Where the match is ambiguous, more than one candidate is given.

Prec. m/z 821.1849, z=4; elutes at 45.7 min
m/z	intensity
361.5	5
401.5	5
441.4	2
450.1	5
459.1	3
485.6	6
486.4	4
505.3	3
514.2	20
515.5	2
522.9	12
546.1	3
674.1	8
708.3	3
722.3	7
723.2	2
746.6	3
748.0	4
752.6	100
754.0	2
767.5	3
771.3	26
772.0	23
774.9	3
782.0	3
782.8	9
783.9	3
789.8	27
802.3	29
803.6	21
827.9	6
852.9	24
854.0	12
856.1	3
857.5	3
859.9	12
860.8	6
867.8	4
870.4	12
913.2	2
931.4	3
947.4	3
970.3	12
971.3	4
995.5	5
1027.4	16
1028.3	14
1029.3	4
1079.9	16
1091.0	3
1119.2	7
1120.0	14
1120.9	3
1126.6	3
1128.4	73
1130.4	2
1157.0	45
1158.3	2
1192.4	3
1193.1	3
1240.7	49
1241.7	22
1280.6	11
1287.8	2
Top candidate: (+229.16)-QTSQQPAGPPAQQRPPPQGGPPQPGPGPQR(+14.02)
P(correct): 75%
Alternatives: another sequence or form - 25%
Observed mass: 3280.710 Da
Labelled peaks: 722.3 -> y7 | 947.4 -> y9 | 522.9 -> y10²⁺ | 789.8 -> y16²⁺ | 931.4 -> y18²⁺ | 995.5 -> y19²⁺ | 1079.9 -> y21²⁺ | 1128.4 -> y22²⁺ | 752.6 -> y22³⁺ | 1157.0 -> y23²⁺ | 771.3 -> y23³⁺ | 1240.7 -> y25²⁺ | 459.1 -> b2 | 546.1 -> b3 | 674.1 -> b4 | 802.3 -> b5 | 970.3 -> b7 | 1027.4 -> b8 | 852.9 -> b14²⁺ | 1091.0 -> b19²⁺ | 1280.6 -> b23²⁺ | 723.2 -> y7+i | 971.3 -> b7+i

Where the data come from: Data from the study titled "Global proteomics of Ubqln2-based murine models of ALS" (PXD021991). Species listed for the study: Homo sapiens and Mus musculus. Recorded for this sample: material: hippocampus; tmt channels: Ubqln2 knockout and wild type littermates mixed; method: TMT10-plex SPS-MS3, Orbitrap Fusion; fraction: 8. Peptides were produced with trypsin as the protease. Fragmentation by CID. Fragment masses are of low resolution, good to about 0.5 m/z.